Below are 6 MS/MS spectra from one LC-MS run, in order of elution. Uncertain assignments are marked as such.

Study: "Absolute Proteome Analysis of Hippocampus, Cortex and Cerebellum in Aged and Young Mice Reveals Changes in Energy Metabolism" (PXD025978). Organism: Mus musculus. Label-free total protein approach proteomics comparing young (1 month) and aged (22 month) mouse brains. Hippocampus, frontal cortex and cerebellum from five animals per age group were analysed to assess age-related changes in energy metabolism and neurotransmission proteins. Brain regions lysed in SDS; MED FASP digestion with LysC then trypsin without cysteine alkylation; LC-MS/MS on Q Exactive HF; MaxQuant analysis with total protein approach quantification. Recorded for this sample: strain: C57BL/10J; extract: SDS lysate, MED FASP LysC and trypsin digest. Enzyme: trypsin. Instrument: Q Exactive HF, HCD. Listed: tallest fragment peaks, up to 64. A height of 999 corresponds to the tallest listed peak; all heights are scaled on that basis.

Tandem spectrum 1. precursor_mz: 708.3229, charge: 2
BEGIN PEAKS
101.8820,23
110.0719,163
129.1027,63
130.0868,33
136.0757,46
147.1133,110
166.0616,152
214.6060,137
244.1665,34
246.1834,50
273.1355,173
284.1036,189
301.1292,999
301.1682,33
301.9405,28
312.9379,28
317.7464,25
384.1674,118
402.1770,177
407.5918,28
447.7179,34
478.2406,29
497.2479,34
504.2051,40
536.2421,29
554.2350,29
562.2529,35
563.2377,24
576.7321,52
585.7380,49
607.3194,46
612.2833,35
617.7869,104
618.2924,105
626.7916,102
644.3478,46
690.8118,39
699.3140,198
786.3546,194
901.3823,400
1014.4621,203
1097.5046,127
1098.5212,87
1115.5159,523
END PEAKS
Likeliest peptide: YHTIN(deam)GHNCEVK
Assignment confidence: 0.98
Modifications: deamidation on N5; Elemental formula: C60H90N18O20S; Monoisotopic mass: 1414.6299 Da; Bonds covered: 8 of 11
Interpreted peaks: imm. H 110.0719, y1-H2O 129.1027, y1-NH3 130.0868, imm. Y 136.0757, y1 147.1133, y2 246.1834, a2 273.1355, b2 301.1292, b3-H2O 384.1674, b3 402.1770, y4 478.2406, b4-H2O 497.2479, b10-H2O 2+ 576.7321, b10 2+ 585.7380, b5-H2O 612.2833, y11-H2O 2+ 617.7869, y11-H2O 2+ M+1 618.2924, y11 2+ 626.7916, parent-H2O 2+ 699.3140, y7 786.3546, y8 901.3823, y9 1014.4621, y10-H2O 1097.5046, y10 1115.5159

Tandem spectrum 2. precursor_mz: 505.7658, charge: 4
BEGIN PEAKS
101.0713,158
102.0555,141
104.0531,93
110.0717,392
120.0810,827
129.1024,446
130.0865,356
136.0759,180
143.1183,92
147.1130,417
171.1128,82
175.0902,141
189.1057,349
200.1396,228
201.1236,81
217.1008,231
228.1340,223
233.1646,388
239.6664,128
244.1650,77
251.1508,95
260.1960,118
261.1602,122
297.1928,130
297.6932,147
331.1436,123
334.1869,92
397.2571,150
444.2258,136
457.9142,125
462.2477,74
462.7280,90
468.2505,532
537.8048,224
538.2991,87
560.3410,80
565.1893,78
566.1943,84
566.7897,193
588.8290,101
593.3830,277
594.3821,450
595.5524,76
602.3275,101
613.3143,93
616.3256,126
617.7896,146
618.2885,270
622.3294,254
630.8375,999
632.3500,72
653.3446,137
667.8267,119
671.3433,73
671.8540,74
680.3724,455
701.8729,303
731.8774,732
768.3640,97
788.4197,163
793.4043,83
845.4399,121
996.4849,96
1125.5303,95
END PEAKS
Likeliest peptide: LCLNICVGESGDRLTRAAK isolated at M+1
Assignment confidence: 0.85
Competing matches: LCLN(deam)ICVGESGDRLTRAAK - 0.05
Either deamidation, or the instrument picked a heavier isotope.
Modifications: none; Elemental formula: C83H147N27O27S2; Monoisotopic mass: 2018.0401 Da; Bonds covered: 9 of 18
Interpreted peaks, taking the likeliest candidate: imm. E 102.0555, y1-H2O 129.1024, y1-NH3 130.0865, y1 147.1130, a2 189.1057, y2-H2O 200.1396, y2-NH3 201.1236, b2 217.1008, internal CLN 331.1436, b4 444.2258, y10 2+ 537.8048, y11 2+ 602.3275, y12-NH3 2+ 622.3294, y12 2+ 630.8375, y13-NH3 2+ 671.8540, y13 2+ 680.3724, y14 2+ 731.8774, y15 2+ 788.4197, y16 2+ 845.4399

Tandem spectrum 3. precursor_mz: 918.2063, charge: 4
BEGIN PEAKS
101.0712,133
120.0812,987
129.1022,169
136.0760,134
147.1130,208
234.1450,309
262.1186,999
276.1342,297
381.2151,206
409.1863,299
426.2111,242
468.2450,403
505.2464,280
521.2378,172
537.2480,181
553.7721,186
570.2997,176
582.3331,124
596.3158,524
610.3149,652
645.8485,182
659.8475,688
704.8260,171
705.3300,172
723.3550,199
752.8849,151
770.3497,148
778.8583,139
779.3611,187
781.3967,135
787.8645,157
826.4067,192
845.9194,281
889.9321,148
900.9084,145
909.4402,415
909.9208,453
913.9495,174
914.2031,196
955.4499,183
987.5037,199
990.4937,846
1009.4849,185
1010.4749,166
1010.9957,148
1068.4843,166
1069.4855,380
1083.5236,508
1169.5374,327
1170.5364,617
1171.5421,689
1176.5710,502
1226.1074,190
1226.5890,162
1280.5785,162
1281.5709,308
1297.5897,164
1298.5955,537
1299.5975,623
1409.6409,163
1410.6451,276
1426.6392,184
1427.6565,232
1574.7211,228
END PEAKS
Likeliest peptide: SGARVDHQTGPIVWGEPGTN(-nh3)GQHAFYQLIHQGTK
Assignment confidence: 0.25
Competing matches: SGARVDHQTGPIVWGEPGTNGQ(-nh3)HAFYQLIHQGTK - 0.05; SGARVDHQTGPIVWGEPGTNGQHAFYQ(-nh3)LIHQGTK - 0.05; something else - 0.65
These differ only in where the modification sits.
Interpreted peaks, taking the likeliest candidate: imm. Q 101.0712, imm. F 120.0812, y1-H2O 129.1022, imm. Y 136.0760, y1 147.1130, b8 2+ 426.2111, b10 2+ 505.2464, b11 2+ 553.7721, y5 570.2997, b12 2+ 610.3149, b13 2+ 659.8475, b7 723.3550, b14 2+ 752.8849, b15 2+ 781.3967, b16 2+ 845.9194, parent-NH3 4+ 913.9495, parent-NH3 4+ M+1 914.2031, y18 2+ 990.4937, b10 1009.4849, y20 2+ 1083.5236, y21 2+ 1176.5710, y22 2+ 1226.1074

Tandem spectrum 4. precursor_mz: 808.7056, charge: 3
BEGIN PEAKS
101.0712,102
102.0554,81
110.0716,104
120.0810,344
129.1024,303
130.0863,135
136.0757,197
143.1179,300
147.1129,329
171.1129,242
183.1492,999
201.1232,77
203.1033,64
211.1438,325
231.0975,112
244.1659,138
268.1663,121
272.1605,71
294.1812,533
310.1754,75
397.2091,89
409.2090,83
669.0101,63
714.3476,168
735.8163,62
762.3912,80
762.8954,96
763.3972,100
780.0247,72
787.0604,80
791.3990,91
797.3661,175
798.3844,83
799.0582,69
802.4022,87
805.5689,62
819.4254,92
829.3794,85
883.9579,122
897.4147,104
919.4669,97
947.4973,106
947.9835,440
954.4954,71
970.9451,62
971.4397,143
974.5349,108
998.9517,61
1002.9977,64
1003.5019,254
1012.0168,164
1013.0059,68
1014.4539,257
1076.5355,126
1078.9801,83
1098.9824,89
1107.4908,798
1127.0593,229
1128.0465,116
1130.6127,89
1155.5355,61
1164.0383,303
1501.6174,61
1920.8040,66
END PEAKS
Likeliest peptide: PLGESFAEFRSTGTDDGFTDFK
Assignment confidence: 0.99
Modifications: none; Elemental formula: C108H154N26O38; Monoisotopic mass: 2423.0917 Da; Bonds covered: 12 of 21
Interpreted peaks: imm. E 102.0554, imm. F 120.0810, y1-H2O 129.1024, y1-NH3 130.0863, internal LG-CO 143.1179, y1 147.1129, internal LG 171.1129, a2 183.1492, b2 211.1438, b3 268.1663, y2 294.1812, b4 397.2091, y3 409.2090, y6 714.3476, y14 2+ 797.3661, b15 2+ 798.3844, y7 829.3794, y16 2+ 897.4147, y17 2+ 970.9451, y17 2+ M+1 971.4397, y18 2+ 1014.4539, y19 2+ 1078.9801, y20-NH3 2+ 1098.9824, y20 2+ 1107.4908, y21-NH3 2+ 1155.5355, y21 2+ 1164.0383

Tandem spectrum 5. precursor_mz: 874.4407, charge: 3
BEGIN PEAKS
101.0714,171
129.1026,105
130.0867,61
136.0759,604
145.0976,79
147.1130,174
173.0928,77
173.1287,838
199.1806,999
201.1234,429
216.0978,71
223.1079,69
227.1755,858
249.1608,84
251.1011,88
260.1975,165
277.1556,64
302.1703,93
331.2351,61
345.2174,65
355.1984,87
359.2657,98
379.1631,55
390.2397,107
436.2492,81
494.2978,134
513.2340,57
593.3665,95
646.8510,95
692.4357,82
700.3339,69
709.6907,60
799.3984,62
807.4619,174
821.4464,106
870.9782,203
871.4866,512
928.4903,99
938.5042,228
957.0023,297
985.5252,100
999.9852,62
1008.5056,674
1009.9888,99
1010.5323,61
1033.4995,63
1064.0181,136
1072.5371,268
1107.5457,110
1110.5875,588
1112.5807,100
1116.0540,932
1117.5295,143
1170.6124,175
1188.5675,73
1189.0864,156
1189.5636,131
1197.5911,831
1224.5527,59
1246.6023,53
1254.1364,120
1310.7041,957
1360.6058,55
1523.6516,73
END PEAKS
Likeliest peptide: ILYSQCGDVMRALGQNPTNAEVLK isolated at M+1
Assignment confidence: 0.90
Modifications: none; Elemental formula: C112H186N32O36S2; Monoisotopic mass: 2619.3149 Da; Bonds covered: 15 of 23
Interpreted peaks: imm. Q 101.0714, y1-H2O 129.1026, y1-NH3 130.0867, imm. Y 136.0759, y1 147.1130, a2 199.1806, internal SQ 216.0978, internal YS-CO 223.1079, b2 227.1755, internal LY-CO 249.1608, internal YS 251.1011, y2 260.1975, internal LY 277.1556, y3 359.2657, internal YSQ 379.1631, b3 390.2397, y8 2+ 436.2492, internal PTNAE 513.2340, y15 2+ 821.4464, y16 2+ 870.9782, y8 871.4866, y17 2+ 928.4903, y18 2+ 957.0023, y9 985.5252, y19-NH3 2+ 999.9852, y19 2+ 1008.5056, y20-NH3 2+ 1064.0181, y20 2+ 1072.5371, y21-NH3 2+ 1107.5457, y21 2+ 1116.0540, y11 1170.6124, y22-H2O 2+ 1188.5675, y22 2+ 1197.5911, y23 2+ 1254.1364

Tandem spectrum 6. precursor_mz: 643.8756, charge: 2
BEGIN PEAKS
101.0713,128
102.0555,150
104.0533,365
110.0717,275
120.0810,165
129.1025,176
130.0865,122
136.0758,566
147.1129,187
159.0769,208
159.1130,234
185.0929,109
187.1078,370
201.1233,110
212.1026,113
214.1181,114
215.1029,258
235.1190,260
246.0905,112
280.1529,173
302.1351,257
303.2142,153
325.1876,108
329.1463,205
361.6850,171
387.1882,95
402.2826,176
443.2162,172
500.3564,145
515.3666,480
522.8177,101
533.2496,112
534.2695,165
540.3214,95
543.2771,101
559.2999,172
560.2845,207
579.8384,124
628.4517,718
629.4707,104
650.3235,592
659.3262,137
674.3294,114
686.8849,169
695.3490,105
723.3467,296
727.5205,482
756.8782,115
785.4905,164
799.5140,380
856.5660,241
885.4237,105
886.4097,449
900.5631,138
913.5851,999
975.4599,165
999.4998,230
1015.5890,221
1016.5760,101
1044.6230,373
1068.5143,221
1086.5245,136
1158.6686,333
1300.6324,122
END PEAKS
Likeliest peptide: TGLDTPVLMVIK
Assignment confidence: 0.90
Modifications: none; Elemental formula: C58H103N13O17S; Monoisotopic mass: 1285.7316 Da; Bonds covered: 5 of 11; Specificity: one end was not made by the enzyme
Interpreted peaks: imm. M 104.0533, y1-H2O 129.1025, y1-NH3 130.0865, y1 147.1129, b2 159.0769, b4 387.1882, y7 799.5140, y8 900.5631, y9 1015.5890